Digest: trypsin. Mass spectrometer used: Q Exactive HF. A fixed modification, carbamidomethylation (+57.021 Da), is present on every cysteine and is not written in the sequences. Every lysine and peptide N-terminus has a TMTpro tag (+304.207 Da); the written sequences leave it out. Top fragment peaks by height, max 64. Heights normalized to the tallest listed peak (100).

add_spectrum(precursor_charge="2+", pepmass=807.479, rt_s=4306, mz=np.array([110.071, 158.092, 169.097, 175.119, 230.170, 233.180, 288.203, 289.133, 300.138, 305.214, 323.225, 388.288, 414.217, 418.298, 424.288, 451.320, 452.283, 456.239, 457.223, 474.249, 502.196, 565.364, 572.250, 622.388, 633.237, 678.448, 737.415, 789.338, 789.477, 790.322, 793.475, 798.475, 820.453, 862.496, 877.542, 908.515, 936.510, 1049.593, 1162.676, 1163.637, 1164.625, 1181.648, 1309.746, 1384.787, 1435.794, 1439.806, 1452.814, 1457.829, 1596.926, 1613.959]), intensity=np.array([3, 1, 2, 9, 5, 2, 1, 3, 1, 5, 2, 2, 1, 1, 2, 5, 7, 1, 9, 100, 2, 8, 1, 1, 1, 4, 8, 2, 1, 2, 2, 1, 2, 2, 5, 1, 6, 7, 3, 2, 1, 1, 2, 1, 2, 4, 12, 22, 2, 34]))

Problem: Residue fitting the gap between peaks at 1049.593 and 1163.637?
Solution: Subtraction gives 114.044, which matches the residue mass of asparagine (N) (114.043).

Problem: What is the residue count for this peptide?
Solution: Number of residues: 9.

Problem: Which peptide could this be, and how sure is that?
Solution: FLGDAQLNK (0.99)

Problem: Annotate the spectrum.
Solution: 451.320 y1+, 678.448 y3+, 877.542 y5+, 1162.676 y8+, 452.283 b1+, 565.364 b2+, 622.388 b3+, 737.415 b4+, 936.510 b6+, 1049.593 b7+, 1163.637 b8+, 789.477 y4-NH3+, 424.288 a1+, 908.515 a6+, 798.475 prec-H2O++, 1613.959 prec+, 305.214 tag ion

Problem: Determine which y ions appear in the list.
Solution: y1, y3, y5 and y8.

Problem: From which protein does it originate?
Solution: Meiosis regulator for oocyte development (Mios, D3Z9C0), residues 624 to 632 (not unique: other genes encoding it, 1).

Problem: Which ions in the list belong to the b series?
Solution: b1, b2, b3, b4, b6, b7 and b8.